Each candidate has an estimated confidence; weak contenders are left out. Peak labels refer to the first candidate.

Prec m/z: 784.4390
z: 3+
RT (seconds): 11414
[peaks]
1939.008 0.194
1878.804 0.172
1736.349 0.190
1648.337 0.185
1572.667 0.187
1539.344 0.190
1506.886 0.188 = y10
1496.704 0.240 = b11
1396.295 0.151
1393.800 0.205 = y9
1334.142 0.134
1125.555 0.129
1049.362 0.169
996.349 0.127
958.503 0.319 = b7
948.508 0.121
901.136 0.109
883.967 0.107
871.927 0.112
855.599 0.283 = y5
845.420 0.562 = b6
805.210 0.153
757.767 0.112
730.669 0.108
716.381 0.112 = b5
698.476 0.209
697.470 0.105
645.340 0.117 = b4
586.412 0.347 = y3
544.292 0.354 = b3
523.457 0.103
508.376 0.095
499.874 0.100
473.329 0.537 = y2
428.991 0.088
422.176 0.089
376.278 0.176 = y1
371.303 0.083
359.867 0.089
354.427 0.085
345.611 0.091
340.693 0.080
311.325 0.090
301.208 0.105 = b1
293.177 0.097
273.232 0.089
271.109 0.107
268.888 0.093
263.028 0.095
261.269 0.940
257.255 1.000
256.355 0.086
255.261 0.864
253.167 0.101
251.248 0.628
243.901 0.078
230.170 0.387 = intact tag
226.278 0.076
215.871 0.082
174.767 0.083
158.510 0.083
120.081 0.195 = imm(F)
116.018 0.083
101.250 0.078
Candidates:
#1 [TMT6plex]-AQDTAELFFEDIRLPK[TMT6plex] | secure, 99%
Modified residues: a TMT 6/10/11-plex tag on the N-terminus and a TMT 6/10/11-plex tag on K16
Formula: C102[13C]8H173N23[15N]2O31
Calculated monoisotopic mass: 2350.2938 Da
Backbone bonds with an ion: 10 of 15
Source protein: Long-chain-acyl-CoA dehydrogenase (MGAL_10B011038, A0A8B6FHR5)
Residues: 321-336
Neutral mass: 2350.295 Da

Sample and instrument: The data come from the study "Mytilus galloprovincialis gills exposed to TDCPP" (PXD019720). Species sampled: Mytilus galloprovincialis. Sample conditions: run type: fraction series; material: gills; mixed conditions: control, solvent control (acetone) and TDCPP 10 µg/L at 7 and 28 days; extract: high pH reversed-phase peptide fraction; fraction: fraction 5. Digestion: trypsin. The instrument used was LTQ Orbitrap Elite.